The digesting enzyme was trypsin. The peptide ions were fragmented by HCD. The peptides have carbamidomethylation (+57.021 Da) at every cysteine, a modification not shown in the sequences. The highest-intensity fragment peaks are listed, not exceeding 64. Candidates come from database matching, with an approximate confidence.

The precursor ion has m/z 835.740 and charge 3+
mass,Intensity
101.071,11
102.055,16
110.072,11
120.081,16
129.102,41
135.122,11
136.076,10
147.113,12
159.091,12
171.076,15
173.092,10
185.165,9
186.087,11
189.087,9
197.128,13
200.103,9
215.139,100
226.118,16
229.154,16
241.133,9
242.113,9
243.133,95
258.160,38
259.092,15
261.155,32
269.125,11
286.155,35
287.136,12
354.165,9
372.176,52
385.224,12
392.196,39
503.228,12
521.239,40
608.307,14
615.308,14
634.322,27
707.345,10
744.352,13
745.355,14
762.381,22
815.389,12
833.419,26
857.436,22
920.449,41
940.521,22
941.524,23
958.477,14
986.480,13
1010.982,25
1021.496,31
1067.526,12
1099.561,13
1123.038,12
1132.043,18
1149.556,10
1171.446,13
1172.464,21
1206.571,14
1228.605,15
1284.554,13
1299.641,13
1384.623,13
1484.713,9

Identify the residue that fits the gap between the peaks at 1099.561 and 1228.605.
Gap 129.044: glutamate (E), residue mass 129.043.

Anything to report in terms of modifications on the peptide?
No, there is none to report.

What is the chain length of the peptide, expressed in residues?
Peptide length = 23 residues.

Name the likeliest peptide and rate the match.
  LEEISERLEEAGGATSAQIEMNK	confident, 99%

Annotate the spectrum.
147.113 y(1), 261.155 y(2), 392.196 y(3), 521.239 y(4), 634.322 y(5), 762.381 y(6), 833.419 y(7), 920.449 y(8), 1021.496 y(9), 1149.556 y(11), 1206.571 y(12), 1010.982 y(19)(2+), 1067.526 y(20)(2+), 1132.043 y(21)(2+), 243.133 b(2), 372.176 b(3), 857.436 b(7), 1099.561 b(9), 1228.605 b(10), 1299.641 b(11), 707.345 b(13)(2+), 1484.713 b(14), 1123.038 b(21)(2+), 129.102 y(1)-H2O, 503.228 y(4)-H2O, 745.355 y(6)-NH3, 354.165 b(3)-H2O, 215.139 a(2), 171.076 TS-H2O internal, 173.092 AT internal, 186.087 AGG internal, 189.087 TS internal, 200.103 AQ internal, 259.092 EE internal, 269.125 SAQ-H2O internal, 287.136 SAQ internal, 101.071 immonium Q, 102.055 immonium E

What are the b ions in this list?
b2, b3, b7, b9, b10, b11, b13, b14 and b21.

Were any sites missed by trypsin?
The chain stayed uncut after R7, which makes 1.